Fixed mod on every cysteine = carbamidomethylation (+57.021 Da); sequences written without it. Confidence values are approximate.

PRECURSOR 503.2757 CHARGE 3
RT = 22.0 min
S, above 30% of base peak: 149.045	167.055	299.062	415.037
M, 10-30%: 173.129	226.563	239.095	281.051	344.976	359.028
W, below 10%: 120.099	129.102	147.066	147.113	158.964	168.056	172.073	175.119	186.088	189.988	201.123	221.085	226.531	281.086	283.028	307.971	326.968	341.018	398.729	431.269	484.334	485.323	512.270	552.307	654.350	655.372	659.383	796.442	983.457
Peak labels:
- a2, 173.13
- y1, 175.12
- b2, 201.12
- y6(2+), 398.73
- y3, 431.27
- y9(2+), 552.31
- y11(2+), 654.35
- y5, 659.38
- y6, 796.44
Hits:
  SIGFIGHHLDQKR	probable
Theoretical neutral mass: 1506.8055 Da; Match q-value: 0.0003; Observed mass: 1506.805 Da; Order not fixed by the main ion series: S1-I2, G3-F4, I5-H7, L9-D10, Q11-K12

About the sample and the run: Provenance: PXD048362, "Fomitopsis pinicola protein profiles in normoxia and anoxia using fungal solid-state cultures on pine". The sample is from Fomitopsis pinicola. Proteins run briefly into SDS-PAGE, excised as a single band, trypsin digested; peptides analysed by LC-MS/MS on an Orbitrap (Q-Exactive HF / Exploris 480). Proteolytic enzyme: trypsin. Tandem mass spectra were obtained on Orbitrap Exploris 480.